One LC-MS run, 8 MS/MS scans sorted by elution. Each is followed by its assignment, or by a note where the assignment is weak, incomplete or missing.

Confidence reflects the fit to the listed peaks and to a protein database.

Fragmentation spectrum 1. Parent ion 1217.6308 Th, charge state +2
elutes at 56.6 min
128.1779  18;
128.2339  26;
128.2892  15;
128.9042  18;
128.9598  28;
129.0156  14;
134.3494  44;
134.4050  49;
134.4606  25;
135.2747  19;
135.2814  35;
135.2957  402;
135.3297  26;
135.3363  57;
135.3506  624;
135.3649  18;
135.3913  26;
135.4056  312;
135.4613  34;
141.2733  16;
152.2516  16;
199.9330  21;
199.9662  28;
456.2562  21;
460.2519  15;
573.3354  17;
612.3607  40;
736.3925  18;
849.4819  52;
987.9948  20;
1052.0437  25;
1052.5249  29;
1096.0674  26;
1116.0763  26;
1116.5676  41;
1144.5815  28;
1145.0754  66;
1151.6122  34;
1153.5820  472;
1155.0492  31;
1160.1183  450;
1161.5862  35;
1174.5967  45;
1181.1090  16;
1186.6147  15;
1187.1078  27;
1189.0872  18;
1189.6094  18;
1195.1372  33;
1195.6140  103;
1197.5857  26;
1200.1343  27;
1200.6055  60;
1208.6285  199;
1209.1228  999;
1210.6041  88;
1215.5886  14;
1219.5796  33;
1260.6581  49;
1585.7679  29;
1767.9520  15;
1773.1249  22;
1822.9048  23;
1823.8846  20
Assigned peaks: y4 460.2519, y5 +I 573.3354, y6 +Y 736.3925, y7 +I 849.4819, y11 1260.6581, y16 1822.9048, y20^2 1160.1183, b4 456.2562, b5 +R 612.3607, b10 1174.5967, b14 1585.7679, b17^2 +IYI 987.9948, b18^2 +Q 1052.0437, b19^2 +Q 1116.0763, b20^2 +G 1144.5815, y10-NH3 1186.6147, y20-NH3^2 1151.6122, precursor-H2O^2 1208.6285, precursor-NH3^2 1209.1228, b20^2 isotope 1145.0754
Possible identities:
- N(deam)ALRRPSYTNGPQEIYIQQGK [40%]
Neutral mass: 2433.247 Da

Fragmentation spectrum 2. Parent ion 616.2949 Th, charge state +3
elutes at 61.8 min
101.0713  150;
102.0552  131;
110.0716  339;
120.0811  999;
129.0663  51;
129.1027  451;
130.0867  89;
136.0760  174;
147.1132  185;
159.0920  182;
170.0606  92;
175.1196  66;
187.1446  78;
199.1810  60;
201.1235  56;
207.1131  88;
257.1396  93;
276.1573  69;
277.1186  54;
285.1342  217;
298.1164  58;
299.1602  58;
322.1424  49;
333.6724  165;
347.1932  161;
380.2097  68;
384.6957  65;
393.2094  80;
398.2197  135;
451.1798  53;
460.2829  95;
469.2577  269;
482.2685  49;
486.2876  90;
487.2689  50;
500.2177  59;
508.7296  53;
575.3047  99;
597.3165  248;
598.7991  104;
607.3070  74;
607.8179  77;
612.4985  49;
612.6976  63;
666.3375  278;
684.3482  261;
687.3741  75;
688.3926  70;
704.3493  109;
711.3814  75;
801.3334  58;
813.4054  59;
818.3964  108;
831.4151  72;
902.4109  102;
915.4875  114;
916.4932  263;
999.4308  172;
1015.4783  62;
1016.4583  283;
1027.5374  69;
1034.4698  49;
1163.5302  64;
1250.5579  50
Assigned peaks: y1 +K 147.1132, y2 +E 276.1573, y3 +A 347.1932, y4 +I 460.2829, y5 +D 575.3047, y6 +E 704.3493, y7 +N 818.3964, y9 +N(-nh3)T 1016.4583, y9^2 508.7296, y10 +F 1163.5302, y11 +S 1250.5579, b2 +HF 285.1342, b3 +L 398.2197, b4 +A 469.2577, b5 +Q 597.3165, b5^2 299.1602, b6 +S 684.3482, b7 +F 831.4151, y1-H2O 129.1027, y1-NH3 130.0867, y8-NH3 902.4109, y9-NH3 999.4308, y9-NH3^2 500.2177, b3-H2O 380.2097, b6-H2O 666.3375, b6-H2O^2 333.6724, b7-H2O 813.4054, a2 257.1396, imm. Q 101.0713, imm. E 102.0552, imm. H 110.0716, imm. F 120.0811
Possible identities:
- HFLAQSFN(-nh3)TNEDIAEK [50%]
- HFLAQSFNTN(-nh3)EDIAEK [20%]
The site of the modification is ambiguous.
Neutral mass: 1845.863 Da

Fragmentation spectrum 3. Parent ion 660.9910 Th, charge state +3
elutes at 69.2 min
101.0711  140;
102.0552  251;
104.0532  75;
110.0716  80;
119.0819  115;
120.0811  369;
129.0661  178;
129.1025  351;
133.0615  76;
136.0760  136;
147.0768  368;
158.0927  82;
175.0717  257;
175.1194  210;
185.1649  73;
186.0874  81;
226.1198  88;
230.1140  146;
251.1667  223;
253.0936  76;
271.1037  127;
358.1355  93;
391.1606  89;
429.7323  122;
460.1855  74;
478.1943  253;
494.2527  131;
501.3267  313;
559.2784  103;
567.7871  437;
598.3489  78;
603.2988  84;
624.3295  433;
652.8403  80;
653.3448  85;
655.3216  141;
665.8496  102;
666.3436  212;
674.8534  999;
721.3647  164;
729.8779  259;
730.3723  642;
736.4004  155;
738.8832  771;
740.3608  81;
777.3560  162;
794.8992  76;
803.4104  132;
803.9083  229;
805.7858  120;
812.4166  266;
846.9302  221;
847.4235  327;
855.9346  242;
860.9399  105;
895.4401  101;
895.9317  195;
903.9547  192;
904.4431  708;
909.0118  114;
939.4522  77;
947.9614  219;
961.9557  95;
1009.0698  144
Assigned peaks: y1 +R 175.1194, y4 +GRI 501.3267, y4^2 251.1667, y5 +N(-nh3) 598.3489, y11^2 665.8496, y12^2 +Q 729.8779, y13^2 +F 803.4104, y14^2 +S 846.9302, y15^2 +N 903.9547, b2 +SS 175.0717, y1-NH3 158.0927, y12-NH3^2 721.3647, y13-NH3^2 794.8992, y15-NH3^2 895.4401, b3-H2O 271.1037, b4-H2O 358.1355, a2 147.0768, precursor-NH3^3 655.3216, int(FEN) 391.1606, imm. Q 101.0711, imm. E 102.0552, imm. F 120.0811, y13^2 isotope 803.9083
Possible identities:
- SSNSFQTLFENQN(-nh3)GRIR [30%]
- SSNSFQTLFEN(-nh3)QNGRIR [25%]
- SSNSFQTLFENQ(-nh3)NGRIR [10%]
The site of the modification is ambiguous.
Neutral mass: 1979.951 Da

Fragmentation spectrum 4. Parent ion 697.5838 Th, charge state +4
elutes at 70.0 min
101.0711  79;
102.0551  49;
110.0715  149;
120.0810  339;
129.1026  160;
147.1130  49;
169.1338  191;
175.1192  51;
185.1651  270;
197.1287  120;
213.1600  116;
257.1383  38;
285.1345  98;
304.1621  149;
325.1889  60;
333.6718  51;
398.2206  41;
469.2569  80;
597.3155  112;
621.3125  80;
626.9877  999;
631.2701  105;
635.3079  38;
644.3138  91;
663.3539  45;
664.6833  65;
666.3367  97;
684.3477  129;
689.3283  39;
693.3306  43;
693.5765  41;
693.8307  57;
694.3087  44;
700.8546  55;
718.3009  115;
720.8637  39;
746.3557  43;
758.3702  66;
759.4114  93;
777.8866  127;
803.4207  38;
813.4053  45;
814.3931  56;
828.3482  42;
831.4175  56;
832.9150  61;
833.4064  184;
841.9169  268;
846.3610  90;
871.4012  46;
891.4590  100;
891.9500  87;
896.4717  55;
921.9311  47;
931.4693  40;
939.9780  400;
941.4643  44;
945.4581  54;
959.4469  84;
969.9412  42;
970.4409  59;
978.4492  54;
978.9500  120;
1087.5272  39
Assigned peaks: y1 +R 175.1192, y2 +E 304.1621, y5 +PDD 631.2701, y6 +S 718.3009, y7 +Q 846.3610, y8 +L 959.4469, y11^2 +AEK 644.3138, y12^2 +I 700.8546, y13^2 +D 758.3702, y15^2 +N(-nh3)E 871.4012, y16^2 +T 921.9311, y17^2 +N 978.9500, b2 +HF 285.1345, b3 +L 398.2206, b4 +A 469.2569, b5 +Q 597.3155, b6 +S 684.3477, b7 +F 831.4175, b8 +N 945.4581, y7-H2O 828.3482, y11-H2O^2 635.3079, y17-H2O^2 969.9412, y17-NH3^2 970.4409, b6-H2O 666.3367, b6-H2O^2 333.6718, b7-H2O 813.4053, b7-NH3 814.3931, a2 257.1383, a7 803.4207, imm. Q 101.0711, imm. E 102.0551, imm. H 110.0715, imm. F 120.0810
Possible identities:
- HFLAQSFNTN(-nh3)EDIAEKLQSPDDER [40%]
Neutral mass: 2786.306 Da

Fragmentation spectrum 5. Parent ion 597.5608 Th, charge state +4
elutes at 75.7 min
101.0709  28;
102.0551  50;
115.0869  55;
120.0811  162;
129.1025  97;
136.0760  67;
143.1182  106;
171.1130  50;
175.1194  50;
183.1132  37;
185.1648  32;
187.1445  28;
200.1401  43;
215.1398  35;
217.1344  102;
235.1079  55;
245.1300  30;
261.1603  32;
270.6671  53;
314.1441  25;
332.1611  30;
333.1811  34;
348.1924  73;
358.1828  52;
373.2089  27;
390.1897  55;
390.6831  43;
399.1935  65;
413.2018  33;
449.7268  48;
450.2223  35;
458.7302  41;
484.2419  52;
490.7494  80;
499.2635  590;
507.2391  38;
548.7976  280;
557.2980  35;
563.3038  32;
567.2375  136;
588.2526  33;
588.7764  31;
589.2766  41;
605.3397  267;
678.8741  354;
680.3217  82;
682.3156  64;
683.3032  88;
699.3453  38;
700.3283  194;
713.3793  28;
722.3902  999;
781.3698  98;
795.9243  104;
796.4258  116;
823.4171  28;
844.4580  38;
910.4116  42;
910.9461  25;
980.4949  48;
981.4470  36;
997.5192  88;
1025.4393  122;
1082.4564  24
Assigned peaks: y1 +R 175.1194, y8 997.5192, y8^2 499.2635, y8^3 333.1811, y9^2 +V 548.7976, y10^2 +L 605.3397, y11^2 +F 678.8741, y12^2 +S 722.3902, y13^2 +F 795.9243, y14^2 +P 844.4580, y14^3 563.3038, b6 700.3283, b7^2 +P 399.1935, y8-NH3 980.4949, y8-NH3^2 490.7494, y12-H2O^2 713.3793, b6-H2O 682.3156, b6-NH3 683.3032, b7-H2O^2 390.1897, b7-NH3^2 390.6831, b9-H2O^2 507.2391, a1 101.0709, a2 200.1401, int(PF-CO) 217.1344, int(FS) 235.1079, int(PF) 245.1300, int(FL) 261.1603, int(PFS) 332.1611, int(SFL) 348.1924, imm. E 102.0551, imm. F 120.0811, y13^2 isotope 796.4258
Possible identities:
- QVKN(deam)NN(deam)PFSFLVPPQESQRR [25%]
- QVKN(deam)N(deam)NPFSFLVPPQESQRR [20%]
- QVKNN(deam)N(deam)PFSFLVPPQESQRR [20%]
- Q(deam)VKN(deam)NNPFSFLVPPQESQRR [10%]
The site of the modification is ambiguous.
Neutral mass: 2386.214 Da

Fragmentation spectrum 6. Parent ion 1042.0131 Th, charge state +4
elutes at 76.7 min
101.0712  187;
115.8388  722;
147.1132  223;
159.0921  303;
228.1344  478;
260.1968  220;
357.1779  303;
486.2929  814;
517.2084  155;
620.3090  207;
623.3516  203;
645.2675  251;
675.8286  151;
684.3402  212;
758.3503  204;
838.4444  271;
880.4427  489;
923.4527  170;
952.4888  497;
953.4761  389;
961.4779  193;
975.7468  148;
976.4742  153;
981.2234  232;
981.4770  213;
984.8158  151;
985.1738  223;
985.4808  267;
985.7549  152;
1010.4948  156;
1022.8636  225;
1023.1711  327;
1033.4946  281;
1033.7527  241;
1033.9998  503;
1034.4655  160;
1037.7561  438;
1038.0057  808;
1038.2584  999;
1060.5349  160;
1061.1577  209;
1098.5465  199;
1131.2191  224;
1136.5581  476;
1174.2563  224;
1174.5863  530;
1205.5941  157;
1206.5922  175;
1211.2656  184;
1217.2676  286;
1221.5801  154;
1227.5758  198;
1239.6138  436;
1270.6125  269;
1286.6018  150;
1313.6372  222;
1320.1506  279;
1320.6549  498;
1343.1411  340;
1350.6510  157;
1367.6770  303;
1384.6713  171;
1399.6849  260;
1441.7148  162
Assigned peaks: y1 +K 147.1132, y2 +L 260.1968, y4 +PE 486.2929, y5 +H 623.3516, y7 +SQ 838.4444, y8 +N 952.4888, y10 +TW 1239.6138, y10^2 620.3090, y11 +Q 1367.6770, y11^2 684.3402, y17^2 953.4761, y23^2 1320.1506, y23^3 880.4427, y24^2 +E 1384.6713, y24^3 923.4527, y26^3 +AL 984.8158, y28^3 +LN 1060.5349, y29^3 +N 1098.5465, y30^3 +N 1136.5581, y31^3 +L 1174.2563, b2 +LN 228.1344, b3 +E 357.1779, b4 +C(cam) 517.2084, b5 +Q 645.2675, b6 +L 758.3503, b23^2 1286.6018, b24^2 +L 1343.1411, b25^2 +I 1399.6849, y11-NH3 1350.6510, y11-NH3^2 675.8286, y21-NH3^2 1205.5941, precursor-NH3^4 1037.7561, imm. Q 101.0712, imm. W 159.0921, precursor-NH3^4 isotope 1038.0057, precursor-NH3^4 2nd isotope 1038.2584, y31^3 isotope 1174.5863, y23^2 isotope 1320.6549
Possible identities:
- LNEC(cam)QLNNLNALEPDHRVES(-h2o)EGGLIQTWNSQHPELK [60%]
- LNEC(cam)QLNNLNALEPDHRVESE(-h2o)GGLIQTWNSQHPELK [25%]
The site of the modification is ambiguous.
Neutral mass: 4164.023 Da

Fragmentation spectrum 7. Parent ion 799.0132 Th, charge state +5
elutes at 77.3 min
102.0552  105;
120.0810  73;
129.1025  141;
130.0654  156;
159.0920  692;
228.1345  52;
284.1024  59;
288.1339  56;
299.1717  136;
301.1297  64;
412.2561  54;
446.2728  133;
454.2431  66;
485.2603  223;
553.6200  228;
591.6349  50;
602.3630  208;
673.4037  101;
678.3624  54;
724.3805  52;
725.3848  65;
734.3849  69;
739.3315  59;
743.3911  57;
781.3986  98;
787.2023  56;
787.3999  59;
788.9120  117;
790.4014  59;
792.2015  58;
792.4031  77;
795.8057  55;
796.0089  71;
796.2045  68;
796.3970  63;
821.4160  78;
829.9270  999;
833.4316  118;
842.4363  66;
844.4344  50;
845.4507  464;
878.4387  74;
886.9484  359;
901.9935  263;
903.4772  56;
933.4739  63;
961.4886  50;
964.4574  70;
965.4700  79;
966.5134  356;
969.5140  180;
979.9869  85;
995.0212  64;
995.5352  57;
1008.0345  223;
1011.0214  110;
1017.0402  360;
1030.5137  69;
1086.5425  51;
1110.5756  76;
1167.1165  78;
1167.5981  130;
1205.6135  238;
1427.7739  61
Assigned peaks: y4 446.2728, y6 +GV 602.3630, y7 +A 673.4037, y8 +C(cam) 833.4316, y9 +Q 961.4886, y11 +PF 1205.6135, y13^2 +NK 724.3805, y14^2 +N 781.3986, y15^2 +P 829.9270, y15^3 553.6200, y16^2 +N 886.9484, y16^3 591.6349, y17^2 +W 979.9869, y18^2 +T 1030.5137, b2 +LN 228.1345, b3 +A 299.1717, b4 +L 412.2561, b15^2 788.9120, b16^2 +L 845.4507, b17^2 +I 901.9935, b18^2 +E 966.5134, b19^2 +T 1017.0402, b19^3 678.3624, y15-NH3^2 821.4160, y16-NH3^2 878.4387, b19-H2O^2 1008.0345, int(TW) 288.1339, int(WN) 301.1297, int(PNNK) 454.2431, imm. E 102.0552, imm. F 120.0810, imm. W 159.0920
Possible identities:
- LNALKPDNRIES(-h2o)EGGLIETWNPNNKPFQC(cam)AGVALSR [35%]
- LNALKPD(-h2o)NRIESEGGLIETWNPNNKPFQC(cam)AGVALSR [20%]
- LNALKPDNRIE(-h2o)SEGGLIETWNPNNKPFQC(cam)AGVALSR [15%]
- LNALKPDNRIESE(-h2o)GGLIETWNPNNKPFQC(cam)AGVALSR [15%]
The site of the modification is ambiguous.
Neutral mass: 3990.030 Da

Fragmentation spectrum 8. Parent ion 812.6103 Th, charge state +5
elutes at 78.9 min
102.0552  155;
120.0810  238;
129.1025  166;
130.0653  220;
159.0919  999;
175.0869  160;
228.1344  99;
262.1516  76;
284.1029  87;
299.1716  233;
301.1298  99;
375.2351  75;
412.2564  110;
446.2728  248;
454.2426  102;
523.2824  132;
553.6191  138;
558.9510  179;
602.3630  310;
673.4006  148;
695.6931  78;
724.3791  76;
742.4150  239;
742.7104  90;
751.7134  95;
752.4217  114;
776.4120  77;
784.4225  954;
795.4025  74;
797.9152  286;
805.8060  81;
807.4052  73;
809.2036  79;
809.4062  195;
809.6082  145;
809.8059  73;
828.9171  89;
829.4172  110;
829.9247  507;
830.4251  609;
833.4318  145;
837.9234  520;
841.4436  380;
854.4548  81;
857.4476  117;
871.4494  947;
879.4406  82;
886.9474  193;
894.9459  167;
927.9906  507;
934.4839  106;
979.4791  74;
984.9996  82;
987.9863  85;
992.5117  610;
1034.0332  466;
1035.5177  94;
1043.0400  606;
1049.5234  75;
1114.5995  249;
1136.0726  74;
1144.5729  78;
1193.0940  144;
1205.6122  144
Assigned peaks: y2 +SR 262.1516, y3 +L 375.2351, y4 +A 446.2728, y6 +GV 602.3630, y7 +A 673.4006, y8 +C(cam) 833.4318, y11 +PFQ 1205.6122, y13^2 +NK 724.3791, y15^2 +P(ox)N 837.9234, y15^3 558.9510, y16^2 +N 894.9459, y17^2 +W 987.9863, b2 +LN 228.1344, b3 +A 299.1716, b4 +L 412.2564, b15^2 797.9152, b16^2 +F 871.4494, b17^2 +I 927.9906, b18^2 +E 992.5117, b19^2 +T 1043.0400, b19^3 695.6931, b20^2 +W 1136.0726, b21^2 +N 1193.0940, y15-H2O^2 828.9171, y15-NH3^2 829.4172, y17-NH3^2 979.4791, b19-H2O^2 1034.0332, precursor-NH3^5 809.2036, int(WN) 301.1298, int(NNKP) 454.2426, imm. E 102.0552, imm. F 120.0810, imm. W 159.0919, precursor-NH3^5 isotope 809.4062, precursor-NH3^5 2nd isotope 809.6082, precursor-NH3^5 3rd isotope 809.8059
Possible identities:
- LNALKPDNRIESEGGFIETWNP(ox)NNKPFQC(cam)AGVALSR [70%]
Neutral mass: 4058.015 Da

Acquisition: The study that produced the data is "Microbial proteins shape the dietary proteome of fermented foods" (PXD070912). Recorded for this sample: material: tempeh; extract: SDS lysate, S-Trap tryptic peptides. The peptides come from proteins digested with trypsin. Peptides were fragmented with HCD and the spectra were recorded on Orbitrap Exploris 480.